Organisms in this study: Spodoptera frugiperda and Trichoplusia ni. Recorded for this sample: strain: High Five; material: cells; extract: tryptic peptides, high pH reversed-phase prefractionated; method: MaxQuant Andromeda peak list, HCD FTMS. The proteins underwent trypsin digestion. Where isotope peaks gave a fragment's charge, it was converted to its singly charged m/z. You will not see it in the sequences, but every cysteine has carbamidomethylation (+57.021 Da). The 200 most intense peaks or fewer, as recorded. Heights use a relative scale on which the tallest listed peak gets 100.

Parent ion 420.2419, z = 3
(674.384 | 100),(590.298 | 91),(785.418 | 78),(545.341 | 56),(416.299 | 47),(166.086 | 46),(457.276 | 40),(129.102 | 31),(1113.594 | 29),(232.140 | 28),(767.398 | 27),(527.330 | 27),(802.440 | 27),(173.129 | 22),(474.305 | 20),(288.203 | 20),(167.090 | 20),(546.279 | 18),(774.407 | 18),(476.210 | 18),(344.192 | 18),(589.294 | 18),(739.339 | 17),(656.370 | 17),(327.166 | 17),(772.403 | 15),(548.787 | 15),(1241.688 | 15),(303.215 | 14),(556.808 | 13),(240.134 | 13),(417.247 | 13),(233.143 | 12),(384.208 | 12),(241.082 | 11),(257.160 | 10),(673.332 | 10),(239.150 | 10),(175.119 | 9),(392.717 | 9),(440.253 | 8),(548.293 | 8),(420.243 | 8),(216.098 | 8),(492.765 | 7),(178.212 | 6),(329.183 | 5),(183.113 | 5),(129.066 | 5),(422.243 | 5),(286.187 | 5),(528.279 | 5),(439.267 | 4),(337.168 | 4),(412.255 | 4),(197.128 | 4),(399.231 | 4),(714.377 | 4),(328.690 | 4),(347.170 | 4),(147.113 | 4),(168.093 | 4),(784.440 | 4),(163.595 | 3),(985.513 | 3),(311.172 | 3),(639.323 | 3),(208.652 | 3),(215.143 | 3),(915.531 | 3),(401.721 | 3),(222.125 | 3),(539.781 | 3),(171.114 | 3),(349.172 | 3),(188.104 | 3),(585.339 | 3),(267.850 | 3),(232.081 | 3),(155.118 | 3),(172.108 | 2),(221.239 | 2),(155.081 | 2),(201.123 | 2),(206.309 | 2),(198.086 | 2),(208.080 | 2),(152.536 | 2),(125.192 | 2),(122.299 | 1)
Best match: KQSLQEEIRK - 99%
Mods: none | Formula: C53H95N17O18 | Calculated monoisotopic mass: 1257.7041 Da | Explained intensity: 55% | Bond coverage: 8 of 9 | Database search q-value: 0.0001
Peak assignments: 147.11 y1, 303.22 y2, 416.30 y3, 208.65 y3^2, 545.34 y4, 674.38 y5, 802.44 y6, 401.72 y6^2, 915.53 y7, 257.16 b2, 344.19 b3, 457.28 b4, 585.34 b5, 714.38 b6, 556.81 b9^2, 129.10 y1-H2O, 286.19 y2-NH3, 527.33 y4-H2O, 656.37 y5-H2O, 328.69 y5-H2O^2, 329.18 y5-NH3^2, 784.44 y6-H2O, 785.42 y6-NH3, 392.72 y6-H2O^2, 1113.59 y9-NH3, 239.15 b2-H2O, 240.13 b2-NH3, 327.17 b3-NH3, 163.60 b3-H2O^2, 439.27 b4-H2O, 440.25 b4-NH3, 548.29 b9-NH3^2, 420.24 prec^3, 173.13 SL-CO internal, 183.11 SL-H2O internal, 188.10 QS-CO internal, 198.09 QS-H2O internal, 201.12 SL internal, 216.10 QS internal, 528.28 EEIR internal